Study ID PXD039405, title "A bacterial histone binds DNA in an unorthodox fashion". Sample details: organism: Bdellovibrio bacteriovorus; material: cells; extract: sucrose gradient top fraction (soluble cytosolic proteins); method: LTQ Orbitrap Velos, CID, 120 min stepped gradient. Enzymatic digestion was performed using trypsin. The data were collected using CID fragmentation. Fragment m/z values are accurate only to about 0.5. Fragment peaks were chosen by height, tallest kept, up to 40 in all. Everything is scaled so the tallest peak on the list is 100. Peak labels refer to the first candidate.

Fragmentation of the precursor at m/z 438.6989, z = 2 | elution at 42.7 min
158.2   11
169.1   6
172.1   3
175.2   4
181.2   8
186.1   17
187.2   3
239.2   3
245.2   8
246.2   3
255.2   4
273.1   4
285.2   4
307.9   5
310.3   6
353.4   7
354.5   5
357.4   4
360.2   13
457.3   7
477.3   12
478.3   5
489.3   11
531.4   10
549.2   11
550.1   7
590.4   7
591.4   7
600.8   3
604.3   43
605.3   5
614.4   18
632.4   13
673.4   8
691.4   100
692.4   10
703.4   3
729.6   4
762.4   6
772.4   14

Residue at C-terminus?
K, that is, lysine.

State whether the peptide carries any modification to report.
Yes, it has oxidation on M5.

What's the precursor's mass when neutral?
875.383 Da, i.e. (m/z − 1.00728) × 2.

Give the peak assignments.
310.3 y2 +YK, 457.3 y3 +M(ox), 604.3 y4 +F, 691.4 y5 +S, 762.4 y6 +A, 186.1 b2 +NA, 273.1 b3 +S, 673.4 y5-18, 169.1 b2-17, 255.2 b3-18, 549.2 b5-18, 158.2 a2, 245.2 a3, 605.3 y4 isotope, 692.4 y5 isotope

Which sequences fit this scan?
NASFM(ox)YK
Certainty: 99%

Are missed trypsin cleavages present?
No.